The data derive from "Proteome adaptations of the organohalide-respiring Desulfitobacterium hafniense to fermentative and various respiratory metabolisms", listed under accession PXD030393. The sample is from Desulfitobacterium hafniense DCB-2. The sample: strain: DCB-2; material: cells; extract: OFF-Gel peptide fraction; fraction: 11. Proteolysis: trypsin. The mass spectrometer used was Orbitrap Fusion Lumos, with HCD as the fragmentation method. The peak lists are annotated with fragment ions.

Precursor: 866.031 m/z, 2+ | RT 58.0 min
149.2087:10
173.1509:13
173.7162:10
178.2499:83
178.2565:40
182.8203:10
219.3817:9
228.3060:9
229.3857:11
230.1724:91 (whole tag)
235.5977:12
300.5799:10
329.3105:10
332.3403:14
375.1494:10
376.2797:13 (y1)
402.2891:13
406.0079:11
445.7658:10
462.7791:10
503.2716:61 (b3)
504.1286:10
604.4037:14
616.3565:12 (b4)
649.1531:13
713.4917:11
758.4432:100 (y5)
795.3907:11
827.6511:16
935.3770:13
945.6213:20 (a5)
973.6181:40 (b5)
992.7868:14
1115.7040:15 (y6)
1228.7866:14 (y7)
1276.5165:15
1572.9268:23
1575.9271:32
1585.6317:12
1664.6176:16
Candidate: [TMT6plex]-ASDIK[TMT6plex]PNNGK[TMT6plex]
Estimated probability: 0.90
Other contenders: none found
Modified residues: a TMT 6/10/11-plex tag on the N-terminus, a TMT 6/10/11-plex tag on K5 and a TMT 6/10/11-plex tag on K10 | Formula: C67[13C]12H134N17[15N]3O22 | Cleavages seen: 4 of 9 | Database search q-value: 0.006 | Protein match: Radical SAM domain protein (Dhaf_3141, B8G0A3) | Taxon: Desulfitobacterium hafniense | Neutral mass: 1730.047 Da